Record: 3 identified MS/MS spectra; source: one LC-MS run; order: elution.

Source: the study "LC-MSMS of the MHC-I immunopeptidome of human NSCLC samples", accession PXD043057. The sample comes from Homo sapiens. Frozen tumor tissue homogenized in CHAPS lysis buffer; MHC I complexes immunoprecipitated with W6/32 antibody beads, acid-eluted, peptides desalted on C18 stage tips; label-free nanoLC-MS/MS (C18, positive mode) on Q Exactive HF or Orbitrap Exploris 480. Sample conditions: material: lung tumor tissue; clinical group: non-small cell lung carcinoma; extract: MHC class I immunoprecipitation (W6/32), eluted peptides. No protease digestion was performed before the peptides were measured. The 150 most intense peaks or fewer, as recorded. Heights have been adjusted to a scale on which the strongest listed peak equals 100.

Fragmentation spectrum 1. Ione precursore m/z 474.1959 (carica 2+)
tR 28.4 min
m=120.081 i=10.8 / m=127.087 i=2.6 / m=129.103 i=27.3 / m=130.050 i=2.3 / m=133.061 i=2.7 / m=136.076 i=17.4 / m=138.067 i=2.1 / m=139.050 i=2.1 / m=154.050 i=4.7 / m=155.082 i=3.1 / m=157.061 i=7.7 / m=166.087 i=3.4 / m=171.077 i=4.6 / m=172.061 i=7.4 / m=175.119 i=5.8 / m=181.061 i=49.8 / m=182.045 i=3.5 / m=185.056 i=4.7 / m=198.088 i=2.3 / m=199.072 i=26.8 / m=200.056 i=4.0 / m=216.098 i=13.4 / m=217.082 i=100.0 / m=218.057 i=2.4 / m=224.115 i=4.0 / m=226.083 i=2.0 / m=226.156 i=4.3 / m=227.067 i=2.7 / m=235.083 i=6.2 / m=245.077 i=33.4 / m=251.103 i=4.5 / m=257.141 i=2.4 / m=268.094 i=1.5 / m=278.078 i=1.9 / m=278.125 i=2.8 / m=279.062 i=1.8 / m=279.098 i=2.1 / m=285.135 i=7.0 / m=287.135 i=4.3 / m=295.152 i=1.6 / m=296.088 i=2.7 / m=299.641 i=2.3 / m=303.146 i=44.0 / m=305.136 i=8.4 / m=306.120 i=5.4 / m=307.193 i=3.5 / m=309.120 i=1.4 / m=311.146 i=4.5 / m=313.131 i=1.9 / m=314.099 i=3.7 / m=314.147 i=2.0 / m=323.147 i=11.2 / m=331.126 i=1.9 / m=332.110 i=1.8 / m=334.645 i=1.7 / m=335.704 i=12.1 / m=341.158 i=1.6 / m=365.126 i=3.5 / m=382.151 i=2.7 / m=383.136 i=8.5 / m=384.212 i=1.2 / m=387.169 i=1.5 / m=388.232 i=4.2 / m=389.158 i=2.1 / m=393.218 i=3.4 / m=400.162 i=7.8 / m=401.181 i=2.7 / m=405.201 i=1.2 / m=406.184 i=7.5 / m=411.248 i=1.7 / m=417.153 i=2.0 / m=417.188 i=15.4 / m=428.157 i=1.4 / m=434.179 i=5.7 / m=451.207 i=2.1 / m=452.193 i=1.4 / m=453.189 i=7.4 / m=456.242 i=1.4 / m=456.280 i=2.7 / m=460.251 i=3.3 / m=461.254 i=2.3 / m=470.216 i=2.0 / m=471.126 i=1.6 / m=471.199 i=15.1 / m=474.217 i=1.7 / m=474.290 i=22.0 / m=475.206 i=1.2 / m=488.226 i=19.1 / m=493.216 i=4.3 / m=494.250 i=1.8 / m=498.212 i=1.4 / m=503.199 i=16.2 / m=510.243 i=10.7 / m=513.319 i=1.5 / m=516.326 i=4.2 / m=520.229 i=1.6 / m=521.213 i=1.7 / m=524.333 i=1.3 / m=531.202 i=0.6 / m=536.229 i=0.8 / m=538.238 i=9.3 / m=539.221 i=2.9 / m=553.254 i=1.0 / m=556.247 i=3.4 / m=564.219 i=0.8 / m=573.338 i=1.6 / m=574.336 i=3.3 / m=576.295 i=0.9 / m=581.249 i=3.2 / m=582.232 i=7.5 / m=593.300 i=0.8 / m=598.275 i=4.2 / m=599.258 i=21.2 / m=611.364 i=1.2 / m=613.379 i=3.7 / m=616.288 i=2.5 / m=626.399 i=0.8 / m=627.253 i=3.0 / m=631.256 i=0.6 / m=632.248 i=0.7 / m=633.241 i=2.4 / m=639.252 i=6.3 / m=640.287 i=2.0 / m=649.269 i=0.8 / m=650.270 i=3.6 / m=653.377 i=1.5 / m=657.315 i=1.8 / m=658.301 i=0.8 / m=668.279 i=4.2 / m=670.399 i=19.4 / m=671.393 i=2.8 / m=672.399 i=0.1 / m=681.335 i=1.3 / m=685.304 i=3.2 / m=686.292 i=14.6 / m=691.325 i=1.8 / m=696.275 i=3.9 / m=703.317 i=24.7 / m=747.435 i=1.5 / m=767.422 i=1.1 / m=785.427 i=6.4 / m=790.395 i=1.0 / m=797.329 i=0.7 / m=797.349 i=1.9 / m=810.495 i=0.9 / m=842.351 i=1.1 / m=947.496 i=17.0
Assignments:
- y1, 166.09
- y2, 303.15
- y3, 417.19
- y4, 488.23
- y5, 616.29
- y6, 703.32
- b2, 245.08
- b3, 332.11
- b5, 531.20
- y2-H2O, 285.14
- y3-NH3, 400.16
- y4-H2O, 470.22
- y4-NH3, 471.20
- y5-NH3, 599.26
- y6-H2O, 685.30
- y6-NH3, 686.29
- b2-H2O, 227.07
- b3-H2O, 314.10
- a2, 217.08
- internal-SQA, 287.14
- internal-QAN, 314.15
- internal-ANH, 323.15
- internal-SQAN, 401.18
- internal-QANH, 451.21
- imm(F), 120.08
Peptide: DESQANHF
Posterior probability: 99%
Precursor mass error: -0.9 ppm; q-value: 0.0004; Protein match: NADPH oxidase 2 (CYBB, P04839); Order not shown by the fragments: D1-E2
Another precursor seems to contribute: YDGPKNVR (2+), giving y1 175.12, b2 279.10, y3 388.23, y4 516.33, y5 613.38, y6 670.40, y7 785.43

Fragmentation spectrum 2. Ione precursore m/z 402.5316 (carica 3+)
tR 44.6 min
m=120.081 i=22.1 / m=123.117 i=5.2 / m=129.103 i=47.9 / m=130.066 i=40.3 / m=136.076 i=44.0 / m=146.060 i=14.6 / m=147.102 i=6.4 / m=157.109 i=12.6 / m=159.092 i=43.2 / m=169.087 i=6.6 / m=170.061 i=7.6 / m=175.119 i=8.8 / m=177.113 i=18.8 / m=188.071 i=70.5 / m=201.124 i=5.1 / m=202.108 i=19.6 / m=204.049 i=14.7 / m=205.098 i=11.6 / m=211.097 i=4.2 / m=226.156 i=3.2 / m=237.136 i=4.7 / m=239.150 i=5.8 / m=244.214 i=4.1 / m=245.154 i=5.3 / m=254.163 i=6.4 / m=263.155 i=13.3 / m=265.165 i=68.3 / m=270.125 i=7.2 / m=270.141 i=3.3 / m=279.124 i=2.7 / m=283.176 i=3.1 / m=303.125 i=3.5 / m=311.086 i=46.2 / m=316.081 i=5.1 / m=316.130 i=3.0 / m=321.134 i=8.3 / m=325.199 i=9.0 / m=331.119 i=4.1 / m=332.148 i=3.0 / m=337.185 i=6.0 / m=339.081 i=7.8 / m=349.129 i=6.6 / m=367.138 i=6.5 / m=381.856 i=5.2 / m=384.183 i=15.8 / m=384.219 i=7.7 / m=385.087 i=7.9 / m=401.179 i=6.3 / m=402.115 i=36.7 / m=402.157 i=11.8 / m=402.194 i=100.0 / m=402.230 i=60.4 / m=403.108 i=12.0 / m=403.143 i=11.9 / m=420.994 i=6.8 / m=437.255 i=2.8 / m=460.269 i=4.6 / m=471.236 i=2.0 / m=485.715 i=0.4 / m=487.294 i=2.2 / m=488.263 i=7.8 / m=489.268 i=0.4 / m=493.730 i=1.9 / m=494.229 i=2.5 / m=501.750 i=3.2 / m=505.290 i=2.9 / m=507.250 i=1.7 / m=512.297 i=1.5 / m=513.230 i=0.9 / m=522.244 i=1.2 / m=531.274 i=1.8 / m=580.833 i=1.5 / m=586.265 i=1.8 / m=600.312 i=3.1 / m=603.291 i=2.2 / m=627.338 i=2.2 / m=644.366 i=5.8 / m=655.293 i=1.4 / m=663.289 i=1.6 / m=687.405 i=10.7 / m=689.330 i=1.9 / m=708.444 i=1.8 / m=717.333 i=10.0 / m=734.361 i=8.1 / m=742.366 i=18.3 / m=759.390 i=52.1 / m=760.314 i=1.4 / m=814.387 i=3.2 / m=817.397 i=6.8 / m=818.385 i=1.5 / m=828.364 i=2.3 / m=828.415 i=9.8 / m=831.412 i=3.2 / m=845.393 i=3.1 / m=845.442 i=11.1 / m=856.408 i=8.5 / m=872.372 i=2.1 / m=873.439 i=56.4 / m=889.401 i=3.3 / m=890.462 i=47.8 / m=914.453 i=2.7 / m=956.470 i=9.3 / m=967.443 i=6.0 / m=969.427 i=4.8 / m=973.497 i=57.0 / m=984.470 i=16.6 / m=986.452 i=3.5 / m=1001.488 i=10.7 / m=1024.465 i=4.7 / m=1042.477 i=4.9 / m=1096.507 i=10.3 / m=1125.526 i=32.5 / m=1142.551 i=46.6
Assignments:
- y1, 205.10
- b2, 254.16
- b3, 325.20
- b4, 488.26
- b5, 644.37
- b6, 759.39
- b7, 873.44
- b8, 1001.49
- y2-NH3, 316.13
- b2-NH3, 237.14
- b4-NH3, 471.24
- b5-NH3, 627.34
- b6-NH3, 742.37
- b7-NH3, 856.41
- b8-NH3, 984.47
- a4, 460.27
- a7, 845.44
- a8, 973.50
- internal-PAYRD, 603.29
- internal-PAYRDN, 717.33
- imm(Y), 136.08
- imm(W), 159.09
- b4 M+1, 489.27
Peptide: RPAYRDNQW
Posterior probability: 99%
Precursor mass error: -0.6 ppm; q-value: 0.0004; Protein match: Protein PRRC2C (PRRC2C, Q9Y520); Order not shown by the fragments: R1-P2

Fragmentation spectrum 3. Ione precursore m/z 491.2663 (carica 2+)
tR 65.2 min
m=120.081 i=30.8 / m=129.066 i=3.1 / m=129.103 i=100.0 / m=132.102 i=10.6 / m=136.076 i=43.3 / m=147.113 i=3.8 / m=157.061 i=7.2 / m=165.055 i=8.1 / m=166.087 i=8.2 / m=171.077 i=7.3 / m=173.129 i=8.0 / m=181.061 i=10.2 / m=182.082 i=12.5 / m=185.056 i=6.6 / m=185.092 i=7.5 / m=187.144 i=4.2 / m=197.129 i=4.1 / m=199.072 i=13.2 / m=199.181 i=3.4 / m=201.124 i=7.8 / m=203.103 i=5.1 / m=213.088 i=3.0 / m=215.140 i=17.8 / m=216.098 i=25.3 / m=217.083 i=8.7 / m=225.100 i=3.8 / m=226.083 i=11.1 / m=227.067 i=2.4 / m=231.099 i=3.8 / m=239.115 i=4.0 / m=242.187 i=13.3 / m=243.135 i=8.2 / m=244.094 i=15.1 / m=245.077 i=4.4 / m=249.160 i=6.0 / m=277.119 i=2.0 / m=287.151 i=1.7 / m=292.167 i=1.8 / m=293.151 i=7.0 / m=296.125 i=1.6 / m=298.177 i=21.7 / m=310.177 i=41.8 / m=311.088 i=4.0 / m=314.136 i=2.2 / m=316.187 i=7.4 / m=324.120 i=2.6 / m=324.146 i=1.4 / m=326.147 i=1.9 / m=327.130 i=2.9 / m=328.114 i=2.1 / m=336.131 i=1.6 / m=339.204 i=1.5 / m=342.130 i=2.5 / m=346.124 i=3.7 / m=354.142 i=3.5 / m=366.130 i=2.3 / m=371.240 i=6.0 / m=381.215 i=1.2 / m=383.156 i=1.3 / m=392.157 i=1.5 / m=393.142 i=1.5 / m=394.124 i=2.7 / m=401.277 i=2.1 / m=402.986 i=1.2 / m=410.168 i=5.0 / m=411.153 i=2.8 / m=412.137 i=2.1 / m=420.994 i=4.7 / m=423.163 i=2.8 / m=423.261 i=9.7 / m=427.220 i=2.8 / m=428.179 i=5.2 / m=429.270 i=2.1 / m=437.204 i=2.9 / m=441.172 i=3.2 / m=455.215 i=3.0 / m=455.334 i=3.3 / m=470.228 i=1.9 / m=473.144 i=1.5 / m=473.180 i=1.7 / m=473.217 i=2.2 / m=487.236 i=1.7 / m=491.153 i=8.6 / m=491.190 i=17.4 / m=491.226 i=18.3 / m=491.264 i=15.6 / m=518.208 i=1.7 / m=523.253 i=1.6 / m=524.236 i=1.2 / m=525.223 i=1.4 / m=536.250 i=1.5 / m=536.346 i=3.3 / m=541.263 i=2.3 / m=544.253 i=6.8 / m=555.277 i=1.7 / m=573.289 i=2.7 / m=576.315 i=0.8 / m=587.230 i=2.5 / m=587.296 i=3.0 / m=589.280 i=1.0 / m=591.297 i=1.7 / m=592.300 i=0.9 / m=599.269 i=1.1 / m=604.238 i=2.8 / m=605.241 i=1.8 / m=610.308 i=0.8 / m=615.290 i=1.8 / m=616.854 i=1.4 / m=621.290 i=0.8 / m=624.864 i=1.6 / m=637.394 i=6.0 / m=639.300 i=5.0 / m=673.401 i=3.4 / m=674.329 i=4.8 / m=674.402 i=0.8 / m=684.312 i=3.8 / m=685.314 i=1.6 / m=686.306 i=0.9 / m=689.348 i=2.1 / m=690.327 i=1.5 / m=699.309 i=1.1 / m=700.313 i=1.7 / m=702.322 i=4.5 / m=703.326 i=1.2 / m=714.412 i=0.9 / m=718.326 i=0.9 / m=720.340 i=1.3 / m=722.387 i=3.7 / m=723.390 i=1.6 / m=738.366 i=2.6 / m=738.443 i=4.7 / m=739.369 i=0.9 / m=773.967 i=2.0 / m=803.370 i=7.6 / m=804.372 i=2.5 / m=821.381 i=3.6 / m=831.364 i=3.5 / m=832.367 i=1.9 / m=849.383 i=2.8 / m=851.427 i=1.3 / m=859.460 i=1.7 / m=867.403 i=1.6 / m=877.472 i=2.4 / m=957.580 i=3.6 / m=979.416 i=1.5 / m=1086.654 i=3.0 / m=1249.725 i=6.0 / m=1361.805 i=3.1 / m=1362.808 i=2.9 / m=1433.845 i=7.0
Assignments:
- y1, 182.08
- y2, 310.18
- y3, 423.26
- y4, 536.35
- y5, 637.39
- y6, 738.44
- b2, 244.09
- y2-H2O, 292.17
- y2-NH3, 293.15
- b2-H2O, 226.08
- b2-NH3, 227.07
- b3-H2O, 327.13
- b3-NH3, 328.11
- b4-H2O, 428.18
- b5-H2O, 541.26
- a2, 216.10
- internal-TTL-H2O, 298.18
- internal-TTL, 316.19
- internal-TTLI, 429.27
- imm(Y), 136.08
Peptide: NETTLIKY
Posterior probability: 99%
Precursor mass error: +0.2 ppm; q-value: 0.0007; Protein match: Ral GTPase-activating protein subunit beta (RALGAPB, Q86X10); Order not shown by the fragments: N1-E2